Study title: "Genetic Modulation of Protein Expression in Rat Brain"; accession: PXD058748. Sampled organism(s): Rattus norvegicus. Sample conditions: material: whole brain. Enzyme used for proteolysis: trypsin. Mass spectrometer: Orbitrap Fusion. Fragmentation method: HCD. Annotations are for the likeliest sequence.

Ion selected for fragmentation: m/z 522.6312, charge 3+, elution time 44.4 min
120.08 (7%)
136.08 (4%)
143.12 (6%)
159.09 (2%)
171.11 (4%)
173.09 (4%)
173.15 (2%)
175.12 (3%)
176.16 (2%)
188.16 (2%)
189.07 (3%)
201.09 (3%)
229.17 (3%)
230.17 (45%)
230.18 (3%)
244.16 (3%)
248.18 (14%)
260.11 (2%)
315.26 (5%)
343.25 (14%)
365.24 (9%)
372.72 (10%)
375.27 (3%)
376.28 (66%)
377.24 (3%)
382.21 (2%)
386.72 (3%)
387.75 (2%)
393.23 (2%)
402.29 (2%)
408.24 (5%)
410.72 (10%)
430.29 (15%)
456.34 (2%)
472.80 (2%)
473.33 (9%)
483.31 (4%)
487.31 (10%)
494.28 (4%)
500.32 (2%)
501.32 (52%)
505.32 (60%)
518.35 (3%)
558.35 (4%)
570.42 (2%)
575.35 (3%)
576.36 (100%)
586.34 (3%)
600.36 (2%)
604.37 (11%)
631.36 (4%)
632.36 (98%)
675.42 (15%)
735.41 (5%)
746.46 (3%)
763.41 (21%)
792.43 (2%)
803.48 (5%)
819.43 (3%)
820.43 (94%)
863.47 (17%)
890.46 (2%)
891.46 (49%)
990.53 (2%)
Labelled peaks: y1 = 376.28, y2 = 505.32, y3 = 576.36, y4 = 675.42, y5 = 746.46, y6 = 803.48, b1 = 343.25, b2 = 430.29, b3 = 501.32, b4 = 632.36, b5 = 763.41, b6 = 820.43, b7 = 891.46, b8 = 990.53, y2-H2O = 487.31, y2-H2O(2+) = 244.16, y3-H2O = 558.35, b3-H2O = 483.31, a1 = 315.26, a2 = 402.29, a3 = 473.33, a4 = 604.37, a5 = 735.41, a6 = 792.43, a7 = 863.47, internal AV-CO = 143.12, internal AV = 171.11, internal AE-CO = 173.09, internal MG = 189.07, internal AE = 201.09, internal MGA = 260.11, tag ion = 230.17
Best hit: (tmt)-LSAMMGAVAEK(tmt)
Match confidence: very high
Modified residues: a TMT 6/10/11-plex tag on the N-terminus and a TMT 6/10/11-plex tag on K11 | Chemical formula: C62[13C]8H122N14[15N]2O19S2 | Error: -0.3 ppm | Explained intensity: 86% | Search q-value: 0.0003 | Taxon: Rattus norvegicus | Precursor neutral mass: 1564.872 Da | Order taken from the database: none